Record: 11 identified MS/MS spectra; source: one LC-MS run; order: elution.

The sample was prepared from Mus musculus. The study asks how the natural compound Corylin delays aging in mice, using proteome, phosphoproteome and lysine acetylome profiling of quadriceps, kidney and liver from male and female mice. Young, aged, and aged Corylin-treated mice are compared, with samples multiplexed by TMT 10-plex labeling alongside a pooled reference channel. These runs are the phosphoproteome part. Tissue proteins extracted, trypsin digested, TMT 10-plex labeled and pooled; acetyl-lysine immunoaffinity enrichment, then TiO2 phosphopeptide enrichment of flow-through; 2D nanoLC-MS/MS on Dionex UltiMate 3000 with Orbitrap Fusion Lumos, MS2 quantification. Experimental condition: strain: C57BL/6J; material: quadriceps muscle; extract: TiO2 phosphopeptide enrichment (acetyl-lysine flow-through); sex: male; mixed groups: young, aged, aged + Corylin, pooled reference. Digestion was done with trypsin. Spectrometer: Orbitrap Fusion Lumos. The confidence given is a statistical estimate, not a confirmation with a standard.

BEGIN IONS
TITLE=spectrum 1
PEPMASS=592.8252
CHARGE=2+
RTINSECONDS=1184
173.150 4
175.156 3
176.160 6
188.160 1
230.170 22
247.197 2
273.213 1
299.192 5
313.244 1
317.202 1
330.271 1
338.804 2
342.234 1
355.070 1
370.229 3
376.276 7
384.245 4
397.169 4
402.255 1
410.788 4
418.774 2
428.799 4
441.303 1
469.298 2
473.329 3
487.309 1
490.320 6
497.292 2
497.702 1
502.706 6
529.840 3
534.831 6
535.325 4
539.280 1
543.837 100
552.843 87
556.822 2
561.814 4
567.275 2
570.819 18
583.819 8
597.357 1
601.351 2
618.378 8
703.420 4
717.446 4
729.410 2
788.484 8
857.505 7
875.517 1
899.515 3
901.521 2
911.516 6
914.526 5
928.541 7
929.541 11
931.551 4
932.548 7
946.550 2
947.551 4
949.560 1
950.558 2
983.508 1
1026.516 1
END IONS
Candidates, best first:
- [TMT6plex]-GT[Phospho]VQGGK[TMT6plex] (0.95)
Matched intensity: 39%; Precursor neutral mass: 1183.636 Da
Annotated peaks:
ion	m/z
y1	376.28
y3	490.32
y4	618.38
y5	717.45
b3	567.28
y4-NH3	601.35
b2-H3PO4	370.23
b3-H3PO4	469.30
b4-H3PO4	597.36
a3	539.28
prec-H3PO4++	543.84
prec-H2O++	583.82
cleaved tag	230.17

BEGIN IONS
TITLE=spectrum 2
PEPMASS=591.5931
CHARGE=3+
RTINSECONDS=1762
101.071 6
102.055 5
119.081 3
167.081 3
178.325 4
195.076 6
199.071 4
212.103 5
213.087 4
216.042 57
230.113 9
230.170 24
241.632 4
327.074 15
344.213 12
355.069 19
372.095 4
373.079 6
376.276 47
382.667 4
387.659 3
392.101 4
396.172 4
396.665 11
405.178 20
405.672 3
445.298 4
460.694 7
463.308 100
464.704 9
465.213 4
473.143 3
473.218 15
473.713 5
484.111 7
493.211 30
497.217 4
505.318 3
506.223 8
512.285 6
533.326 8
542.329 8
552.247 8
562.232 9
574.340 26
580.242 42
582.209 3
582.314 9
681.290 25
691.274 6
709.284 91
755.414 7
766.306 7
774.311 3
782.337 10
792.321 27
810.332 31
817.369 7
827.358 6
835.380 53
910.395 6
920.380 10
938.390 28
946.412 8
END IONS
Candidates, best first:
- [TMT6plex]-NC[Methylthio]SETQY[Phospho]ESK[TMT6plex] (0.99)
Matched intensity: 80%; Precursor neutral mass: 1771.757 Da
Annotated peaks:
ion	m/z
y1	376.28
y2	463.31
y4	835.38
b1	344.21
b2	493.21
b3	580.24
b4	709.28
b5	810.33
b6	938.39
y2-H2O	445.30
y3-H2O	574.34
y4-H2O	817.37
y5-NH3	946.41
y5-H2O++	473.22
y5-NH3++	473.71
b3-H2O	562.23
b4-H2O	691.27
b5-H2O	792.32
b6-H2O	920.38
a2	465.21
a3	552.25
a4	681.29
a5	782.34
a6	910.40
internal TQ-H2O	212.10
internal TQ	230.11
internal Y[Phospho]E-H2O	355.07
internal QY[Phospho]	372.10
internal Y[Phospho]E	373.08
internal TQY[Phospho]	473.14
Q immonium	101.07
E immonium	102.06
Y(ph) immonium	216.04
cleaved tag	230.17

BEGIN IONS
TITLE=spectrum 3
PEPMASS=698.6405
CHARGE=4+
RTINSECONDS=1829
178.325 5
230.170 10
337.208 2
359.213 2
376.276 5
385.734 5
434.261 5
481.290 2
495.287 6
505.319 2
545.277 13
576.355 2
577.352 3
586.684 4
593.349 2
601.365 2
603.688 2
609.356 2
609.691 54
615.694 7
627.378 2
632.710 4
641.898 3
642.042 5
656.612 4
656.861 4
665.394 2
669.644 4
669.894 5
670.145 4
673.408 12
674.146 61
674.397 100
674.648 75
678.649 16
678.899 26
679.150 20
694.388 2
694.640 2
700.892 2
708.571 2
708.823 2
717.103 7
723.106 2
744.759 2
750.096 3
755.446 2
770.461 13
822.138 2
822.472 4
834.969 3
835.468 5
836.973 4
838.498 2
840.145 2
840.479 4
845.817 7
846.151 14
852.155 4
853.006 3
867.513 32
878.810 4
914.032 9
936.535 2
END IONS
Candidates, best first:
- [TMT6plex]-EADSK[TMT6plex]PVSQK[TMT6plex]S[Phospho]PPPAEK[TMT6plex] (0.95)
Matched intensity: 60%; Precursor neutral mass: 2790.533 Da
Annotated peaks:
ion	m/z
y1	376.28
y2	505.32
y3	576.36
y4	673.41
y4++	337.21
y5	770.46
y5++	385.73
y6	867.51
y6++	434.26
b1	359.21
b3	545.28
b5++	495.29
b7++	593.35
b9++	700.89
b10+++	586.68
y7-H3PO4	936.54
y12-H3PO4++	853.01
b11-H3PO4++	914.03
prec-H3PO4++++	674.15
prec-NH3++++	694.39
cleaved tag	230.17
prec-H3PO4++++ isotope	674.40
prec-H3PO4++++ 2nd isotope	674.65
prec-NH3++++ isotope	694.64

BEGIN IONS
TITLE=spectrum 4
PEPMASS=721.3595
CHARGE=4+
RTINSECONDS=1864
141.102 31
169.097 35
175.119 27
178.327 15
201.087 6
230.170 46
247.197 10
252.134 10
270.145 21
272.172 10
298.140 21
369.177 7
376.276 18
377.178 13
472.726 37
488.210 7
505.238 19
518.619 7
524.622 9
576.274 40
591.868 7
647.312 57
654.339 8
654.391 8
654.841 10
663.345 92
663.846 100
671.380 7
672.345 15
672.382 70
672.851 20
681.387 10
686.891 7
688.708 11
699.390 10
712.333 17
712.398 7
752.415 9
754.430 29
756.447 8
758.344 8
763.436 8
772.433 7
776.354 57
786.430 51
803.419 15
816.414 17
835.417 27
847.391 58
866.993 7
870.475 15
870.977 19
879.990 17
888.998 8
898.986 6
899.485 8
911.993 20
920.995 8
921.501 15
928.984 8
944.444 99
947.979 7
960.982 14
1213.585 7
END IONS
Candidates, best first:
- [Acetyl]-AEM[Oxidation]K[TMT6plex]S[Phospho]PTK[TMT6plex]AEPATPAEAAQSDR (0.98)
Matched intensity: 56%; Precursor neutral mass: 2881.409 Da
Annotated peaks:
ion	m/z
y1	175.12
y3	377.18
y4	505.24
y5	576.27
y6	647.31
y7	776.35
y8	847.39
y9	944.44
y9++	472.73
y12	1213.59
b10++	835.42
y4-NH3	488.21
y7-H2O	758.34
b5-H3PO4	816.41
b10-H3PO4++	786.43
b12-H3PO4++	870.48
b13-H3PO4++	921.00
b13-H2O++	960.98
internal PA-CO	141.10
internal PA	169.10
internal AE	201.09
internal PAT-H2O	252.13
internal PAT	270.15
internal AEP	298.14
internal AEPA	369.18
internal PTK[TMT6plex]AE	756.45
cleaved tag	230.17
b12-H3PO4++ isotope	870.98
b13-H3PO4++ isotope	921.50

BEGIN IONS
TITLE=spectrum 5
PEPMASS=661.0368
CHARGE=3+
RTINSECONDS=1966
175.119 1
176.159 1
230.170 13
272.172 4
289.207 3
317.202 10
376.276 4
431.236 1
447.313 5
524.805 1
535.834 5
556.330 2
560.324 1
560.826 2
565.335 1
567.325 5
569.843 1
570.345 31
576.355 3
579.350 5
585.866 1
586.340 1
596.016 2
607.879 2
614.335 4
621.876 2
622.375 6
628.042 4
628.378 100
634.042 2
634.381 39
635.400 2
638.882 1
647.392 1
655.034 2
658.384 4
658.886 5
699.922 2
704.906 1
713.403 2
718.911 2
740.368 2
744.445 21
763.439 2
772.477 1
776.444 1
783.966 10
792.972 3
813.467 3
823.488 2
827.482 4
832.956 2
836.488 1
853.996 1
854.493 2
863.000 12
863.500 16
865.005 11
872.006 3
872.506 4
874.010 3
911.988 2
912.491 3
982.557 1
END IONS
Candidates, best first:
- [TMT6plex]-SPAEVK[TMT6plex]S[Phospho]PAEAK[TMT6plex] (0.99)
Matched intensity: 58%; Precursor neutral mass: 1980.089 Da
Annotated peaks:
ion	m/z
y1	376.28
y2	447.31
y3	576.36
y4	647.39
y5	744.45
y11++	832.96
b1	317.20
b4	614.34
b5	713.40
b6++	535.83
y6-H3PO4	813.47
y7-H3PO4++	585.87
y8-H3PO4++	635.40
y9-H3PO4++	699.92
y11-H3PO4++	783.97
b7-H3PO4++	570.35
b10-H3PO4++	718.91
a1	289.21
a4	586.34
prec-H3PO4+++	628.38
prec-H2O+++	655.03
cleaved tag	230.17

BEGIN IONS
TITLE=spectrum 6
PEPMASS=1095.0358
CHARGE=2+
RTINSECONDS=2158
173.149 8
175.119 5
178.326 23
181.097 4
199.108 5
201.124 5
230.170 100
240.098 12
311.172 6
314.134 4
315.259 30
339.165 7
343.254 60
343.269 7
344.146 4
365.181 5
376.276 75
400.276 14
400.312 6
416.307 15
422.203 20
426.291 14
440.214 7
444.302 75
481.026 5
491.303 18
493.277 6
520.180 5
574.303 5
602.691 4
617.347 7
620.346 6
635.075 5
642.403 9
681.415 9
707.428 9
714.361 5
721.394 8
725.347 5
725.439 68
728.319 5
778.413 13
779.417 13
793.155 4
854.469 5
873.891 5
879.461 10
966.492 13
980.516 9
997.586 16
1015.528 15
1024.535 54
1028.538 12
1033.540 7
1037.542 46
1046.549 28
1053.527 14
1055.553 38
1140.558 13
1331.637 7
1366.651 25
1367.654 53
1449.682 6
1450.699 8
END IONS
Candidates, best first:
- [TMT6plex]-LTPTT[Phospho]PESSSTGTEDK[TMT6plex] (0.99)
Matched intensity: 55%; Precursor neutral mass: 2188.057 Da
Annotated peaks:
ion	m/z
y1	376.28
y2	491.30
y3	620.35
y4	721.39
y5	778.41
y6	879.46
y7	966.49
y8	1053.53
y9	1140.56
y11	1366.65
b1	343.25
b2	444.30
b4	642.40
y12-H3PO4	1449.68
y12-H3PO4++	725.35
b2-H2O	426.29
b5-H3PO4	725.44
a1	315.26
a2	416.31
internal TP-H2O	181.10
internal TP	199.11
internal PES	314.13
cleaved tag	230.17
y5 isotope	779.42

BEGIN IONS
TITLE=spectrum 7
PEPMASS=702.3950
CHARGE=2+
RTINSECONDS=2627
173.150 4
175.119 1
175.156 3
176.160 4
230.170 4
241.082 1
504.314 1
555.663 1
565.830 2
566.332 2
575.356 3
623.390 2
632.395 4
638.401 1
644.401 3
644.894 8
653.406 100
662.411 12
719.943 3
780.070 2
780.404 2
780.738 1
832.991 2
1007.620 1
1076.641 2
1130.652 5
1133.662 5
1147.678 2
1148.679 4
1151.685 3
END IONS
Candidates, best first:
- [TMT6plex]-S[Phospho]FSLAGK[TMT6plex]R (0.85)
Matched intensity: 57%; Precursor neutral mass: 1402.775 Da
Annotated peaks:
ion	m/z
y1	175.12
y7	1007.62
y7++	504.31
prec-H3PO4++	653.41
cleaved tag	230.17

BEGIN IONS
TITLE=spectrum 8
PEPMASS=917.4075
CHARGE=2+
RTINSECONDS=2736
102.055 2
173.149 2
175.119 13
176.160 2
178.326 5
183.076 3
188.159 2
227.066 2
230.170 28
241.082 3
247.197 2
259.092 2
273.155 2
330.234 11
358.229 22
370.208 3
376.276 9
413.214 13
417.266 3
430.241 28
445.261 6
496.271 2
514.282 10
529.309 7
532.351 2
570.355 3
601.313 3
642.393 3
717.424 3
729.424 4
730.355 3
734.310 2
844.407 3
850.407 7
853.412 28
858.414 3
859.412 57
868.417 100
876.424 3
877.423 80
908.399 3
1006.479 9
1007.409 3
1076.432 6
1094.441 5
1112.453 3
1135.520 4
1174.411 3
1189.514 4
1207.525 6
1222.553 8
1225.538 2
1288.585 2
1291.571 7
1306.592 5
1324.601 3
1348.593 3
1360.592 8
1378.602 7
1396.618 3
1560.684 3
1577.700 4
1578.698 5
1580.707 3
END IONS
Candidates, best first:
- [TMT6plex]-QSS[Phospho]SEQC[Methylthio]SIVPSAR (0.98)
Matched intensity: 54%; Precursor neutral mass: 1832.800 Da
Annotated peaks:
ion	m/z
y1	175.12
y4	430.24
y5	529.31
y6	642.39
y7	729.42
y9	1006.48
y10	1135.52
y11	1222.55
b1	358.23
b2	445.26
y4-NH3	413.21
y12-H3PO4	1291.57
y13-H3PO4	1378.60
b3-H3PO4	514.28
b4-H3PO4	601.31
b5-H3PO4	730.36
b6-H3PO4	858.41
b7-H3PO4	1007.41
b8-H3PO4	1094.44
b8-H2O	1174.41
b9-H3PO4	1207.53
b10-H3PO4	1306.59
a1	330.23
a2	417.27
prec-H3PO4++	868.42
prec-H2O++	908.40
E immonium	102.06
cleaved tag	230.17

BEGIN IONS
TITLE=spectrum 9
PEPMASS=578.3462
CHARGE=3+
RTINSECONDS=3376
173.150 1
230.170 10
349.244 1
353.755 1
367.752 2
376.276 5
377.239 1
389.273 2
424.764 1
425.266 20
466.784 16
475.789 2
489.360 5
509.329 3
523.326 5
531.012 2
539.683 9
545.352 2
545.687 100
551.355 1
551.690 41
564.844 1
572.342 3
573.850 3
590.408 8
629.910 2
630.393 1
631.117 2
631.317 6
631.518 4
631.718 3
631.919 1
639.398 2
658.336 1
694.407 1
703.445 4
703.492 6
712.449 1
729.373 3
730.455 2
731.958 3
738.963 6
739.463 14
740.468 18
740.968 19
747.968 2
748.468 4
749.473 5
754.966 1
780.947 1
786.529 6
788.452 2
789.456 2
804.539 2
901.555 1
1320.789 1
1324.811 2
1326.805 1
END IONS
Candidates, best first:
- [TMT6plex]-FK[TMT6plex]DT[Phospho]ITLK[TMT6plex] (0.99)
Matched intensity: 52%; Precursor neutral mass: 1732.017 Da
Annotated peaks:
ion	m/z
y1	376.28
y2	489.36
y3	590.41
y4	703.49
b1	377.24
b2++	367.75
b3++	425.27
y5-H3PO4	786.53
y6-H3PO4	901.56
y7-H3PO4++	629.91
b4-H3PO4++	466.78
b5-H3PO4++	523.33
b6-H3PO4++	573.85
b7-H3PO4++	630.39
a1	349.24
prec-H3PO4+++	545.69
prec-H2O+++	572.34
cleaved tag	230.17

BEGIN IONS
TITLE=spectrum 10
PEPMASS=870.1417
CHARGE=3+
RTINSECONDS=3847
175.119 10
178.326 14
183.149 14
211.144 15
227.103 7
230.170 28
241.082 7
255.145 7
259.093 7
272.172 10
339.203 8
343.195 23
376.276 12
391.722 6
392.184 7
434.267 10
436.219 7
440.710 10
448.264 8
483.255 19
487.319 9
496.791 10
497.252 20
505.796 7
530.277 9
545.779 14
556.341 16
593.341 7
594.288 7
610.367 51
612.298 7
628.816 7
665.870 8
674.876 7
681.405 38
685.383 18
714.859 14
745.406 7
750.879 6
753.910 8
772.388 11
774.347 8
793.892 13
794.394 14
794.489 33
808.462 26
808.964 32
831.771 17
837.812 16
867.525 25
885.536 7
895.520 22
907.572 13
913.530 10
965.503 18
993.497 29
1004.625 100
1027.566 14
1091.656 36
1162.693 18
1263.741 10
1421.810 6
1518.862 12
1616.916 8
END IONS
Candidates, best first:
- [TMT6plex]-TRS[Phospho]EPLPPSATASPLLAPLQPR (0.95)
Matched intensity: 77%; Precursor neutral mass: 2607.403 Da
Annotated peaks:
ion	m/z
y1	175.12
y2	272.17
y5	610.37
y6	681.41
y7	794.49
y8	907.57
y9	1004.63
y10	1091.66
y11	1162.69
y12	1263.74
y14	1421.81
y15	1518.86
y16++	808.46
y18++	913.53
b2	487.32
b4++	392.18
b5++	440.71
b6	993.50
b6++	497.25
b7++	545.78
y2-NH3	255.15
y5-NH3	593.34
b3-H3PO4	556.34
b4-H3PO4	685.38
b4-H3PO4++	343.20
b5-H3PO4++	391.72
b6-H3PO4	895.52
b6-H3PO4++	448.26
b7-H3PO4++	496.79
b9-H2O++	628.82
b11-H3PO4++	674.88
b11-H2O++	714.86
b13-H3PO4++	753.91
b13-H2O++	793.89
a6	965.50
internal PL-CO	183.15
internal PL	211.14
internal EP	227.10
internal PLQ	339.20
cleaved tag	230.17
b13-H2O++ isotope	794.39
y16++ isotope	808.96

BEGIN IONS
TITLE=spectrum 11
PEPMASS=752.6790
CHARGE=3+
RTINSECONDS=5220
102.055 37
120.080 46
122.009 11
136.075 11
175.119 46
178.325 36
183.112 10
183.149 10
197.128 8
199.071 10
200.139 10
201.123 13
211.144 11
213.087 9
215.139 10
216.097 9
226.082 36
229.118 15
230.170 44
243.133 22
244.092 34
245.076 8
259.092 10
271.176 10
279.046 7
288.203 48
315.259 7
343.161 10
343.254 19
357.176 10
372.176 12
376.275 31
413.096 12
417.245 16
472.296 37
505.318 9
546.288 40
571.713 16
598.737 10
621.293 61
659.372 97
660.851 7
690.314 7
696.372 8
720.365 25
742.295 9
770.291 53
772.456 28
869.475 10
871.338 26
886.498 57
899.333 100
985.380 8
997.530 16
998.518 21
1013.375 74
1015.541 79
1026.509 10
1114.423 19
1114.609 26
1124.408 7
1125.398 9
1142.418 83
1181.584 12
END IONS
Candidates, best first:
- [TMT6plex]-LEC[Methylthio]C[Methylthio]ENEVENIIEEIR (0.99)
Matched intensity: 80%; Precursor neutral mass: 2255.015 Da
Annotated peaks:
ion	m/z
y1	175.12
y2	288.20
y3	417.25
y4	546.29
y5	659.37
y6	772.46
y7	886.50
y8	1015.54
y9	1114.61
b1	343.25
b2	472.30
b3	621.29
b4	770.29
b5	899.33
b6	1013.38
b7	1142.42
y2-NH3	271.18
y7-NH3	869.48
y8-H2O	997.53
y8-NH3	998.52
b7-H2O	1124.41
b7-NH3	1125.40
a1	315.26
a4	742.30
a5	871.34
a6	985.38
a7	1114.42
internal EV-CO	201.12
internal IE-CO	215.14
internal EN-CO	216.10
internal EN-H2O	226.08
internal EV	229.12
internal IE	243.13
internal EN	244.09
internal EE	259.09
internal EC[Methylthio]	279.05
internal NEV	343.16
internal ENI	357.18
internal IEE	372.18
E immonium	102.06
cleaved tag	230.17